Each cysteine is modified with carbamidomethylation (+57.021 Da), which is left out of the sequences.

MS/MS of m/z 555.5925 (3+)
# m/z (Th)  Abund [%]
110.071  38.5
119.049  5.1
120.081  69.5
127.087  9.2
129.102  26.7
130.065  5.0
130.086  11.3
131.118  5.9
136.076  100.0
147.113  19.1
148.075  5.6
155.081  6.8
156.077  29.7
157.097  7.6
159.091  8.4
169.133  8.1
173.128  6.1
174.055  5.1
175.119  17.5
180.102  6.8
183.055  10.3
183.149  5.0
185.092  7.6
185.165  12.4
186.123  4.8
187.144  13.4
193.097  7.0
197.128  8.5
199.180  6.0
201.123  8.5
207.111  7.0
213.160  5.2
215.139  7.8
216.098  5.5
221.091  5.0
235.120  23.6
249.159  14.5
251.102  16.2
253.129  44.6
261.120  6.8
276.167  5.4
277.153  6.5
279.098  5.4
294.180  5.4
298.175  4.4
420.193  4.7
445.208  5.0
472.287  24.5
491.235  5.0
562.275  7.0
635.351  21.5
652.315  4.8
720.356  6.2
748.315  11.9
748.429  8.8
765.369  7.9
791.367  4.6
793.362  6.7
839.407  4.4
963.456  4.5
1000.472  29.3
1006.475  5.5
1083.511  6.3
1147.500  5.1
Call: YGPSLM(+15.99)PGGHAAAWPH
Estimated probability: 0.75
Neutral mass: 1663.756 Da
Fragment ions: 110.071 is immonium H, 136.076 is immonium Y, 156.077 is y_1, 159.091 is immonium W, 193.097 is a_2, 221.091 is b_2, 235.120 is y_2-H2O, 253.129 is y_2, 298.175 is internal PSL, 445.208 is internal PSLM(+15.99), 491.235 is internal PGGHAA, 652.315 is y_6, 1000.472 is y_10, 1083.511 is y_11-CH4SO, 1147.500 is y_11

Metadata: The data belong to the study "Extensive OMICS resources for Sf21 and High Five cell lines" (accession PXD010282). The study covers Spodoptera frugiperda and Trichoplusia ni. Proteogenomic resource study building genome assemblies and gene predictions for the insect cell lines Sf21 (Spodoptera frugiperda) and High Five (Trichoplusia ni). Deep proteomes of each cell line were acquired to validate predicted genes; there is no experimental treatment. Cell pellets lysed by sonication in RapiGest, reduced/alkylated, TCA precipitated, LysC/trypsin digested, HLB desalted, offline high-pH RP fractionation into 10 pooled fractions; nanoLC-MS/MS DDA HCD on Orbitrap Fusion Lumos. Conditions of this sample: strain: Sf21; material: cells; extract: tryptic peptides, high pH reversed-phase prefractionated; method: MaxQuant Andromeda peak list, HCD FTMS. Proteins were digested with trypsin. These are deconvoluted peaks, so an ion of higher charge, the precursor included, can appear at its 1+ m/z.